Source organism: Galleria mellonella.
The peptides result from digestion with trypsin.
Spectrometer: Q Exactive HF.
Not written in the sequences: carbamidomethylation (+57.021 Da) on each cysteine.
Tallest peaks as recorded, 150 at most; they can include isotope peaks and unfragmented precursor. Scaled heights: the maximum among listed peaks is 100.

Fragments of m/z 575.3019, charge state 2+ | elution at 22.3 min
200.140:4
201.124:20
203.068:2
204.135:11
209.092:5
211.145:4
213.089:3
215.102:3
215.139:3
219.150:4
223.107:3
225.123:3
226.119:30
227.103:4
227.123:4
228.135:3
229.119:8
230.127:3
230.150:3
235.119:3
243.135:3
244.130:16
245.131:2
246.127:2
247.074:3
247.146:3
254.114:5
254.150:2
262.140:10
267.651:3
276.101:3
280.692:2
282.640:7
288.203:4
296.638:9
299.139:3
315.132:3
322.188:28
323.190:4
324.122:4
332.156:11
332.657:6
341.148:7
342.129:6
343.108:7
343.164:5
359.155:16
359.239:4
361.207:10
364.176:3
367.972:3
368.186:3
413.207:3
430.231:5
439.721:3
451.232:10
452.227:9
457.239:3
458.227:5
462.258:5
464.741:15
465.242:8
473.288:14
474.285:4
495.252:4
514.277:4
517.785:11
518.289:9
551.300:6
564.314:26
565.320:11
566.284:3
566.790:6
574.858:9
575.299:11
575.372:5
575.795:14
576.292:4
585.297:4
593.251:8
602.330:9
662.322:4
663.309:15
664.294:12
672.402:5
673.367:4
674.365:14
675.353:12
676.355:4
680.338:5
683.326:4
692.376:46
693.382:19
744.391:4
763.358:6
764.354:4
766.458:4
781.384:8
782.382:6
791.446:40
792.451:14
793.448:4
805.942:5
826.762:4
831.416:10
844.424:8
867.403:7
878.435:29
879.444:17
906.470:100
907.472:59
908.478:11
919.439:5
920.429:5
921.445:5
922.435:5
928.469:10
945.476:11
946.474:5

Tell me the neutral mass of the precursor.
1148.589 Da, from (m/z − 1.00728) × 2.

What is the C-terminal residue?
Arginine, symbol R.

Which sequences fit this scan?
N[Deamidated]KDVQLEFR
Certainty: 0.95
Not ruled out: nothing close

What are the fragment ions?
[(322.188, "y2"), (451.232, "y3"), (564.314, "y4"), (692.376, "y5"), (791.446, "y6"), (906.470, "y7"), (517.785, "y8++"), (244.130, "b2"), (359.155, "b3"), (458.227, "b4"), (674.365, "y5-H2O"), (675.353, "y5-NH3"), (226.119, "b2-H2O"), (227.103, "b2-NH3"), (341.148, "b3-H2O"), (342.129, "b3-NH3"), (430.231, "a4"), (566.790, "parent-NH3++"), (575.299, "parent++"), (200.140, "internal VQ-CO"), (215.102, "internal DV"), (215.139, "internal LE-CO"), (225.123, "internal LE-H2O"), (228.135, "internal VQ"), (243.135, "internal LE"), (343.164, "internal DVQ"), (227.123, "b2-H2O M+1"), (245.131, "b2 M+1"), (323.190, "y2 M+1"), (518.289, "y8++ M+1"), (565.320, "y4 M+1"), (575.795, "parent++ M+1"), (576.292, "parent++ M+2"), (676.355, "y5-NH3 M+1"), (693.382, "y5 M+1"), (792.451, "y6 M+1"), (793.448, "y6 M+2"), (907.472, "y7 M+1"), (908.478, "y7 M+2")]